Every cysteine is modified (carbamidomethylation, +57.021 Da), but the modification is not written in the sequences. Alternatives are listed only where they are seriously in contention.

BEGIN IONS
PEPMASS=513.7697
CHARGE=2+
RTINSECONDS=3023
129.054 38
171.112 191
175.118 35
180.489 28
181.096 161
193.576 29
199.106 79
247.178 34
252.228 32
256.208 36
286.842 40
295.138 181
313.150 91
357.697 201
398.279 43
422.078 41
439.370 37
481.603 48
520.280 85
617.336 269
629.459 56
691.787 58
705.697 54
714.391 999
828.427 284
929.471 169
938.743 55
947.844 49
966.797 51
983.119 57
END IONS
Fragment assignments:
ion	m/z
a2	171.112
y1	175.118
b2-H2O	181.096
b2	199.106
b3-H2O	295.138
b3	313.150
y6++	357.697
y4	520.280
y5	617.336
y6	714.391
y7	828.427
y8	929.471
Sequence: PTNPPPTFR (0.99)
PTMs: none; Observed mass: 1025.525 Da

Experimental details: The sample was prepared from Homo sapiens. Fragmentation used: HCD.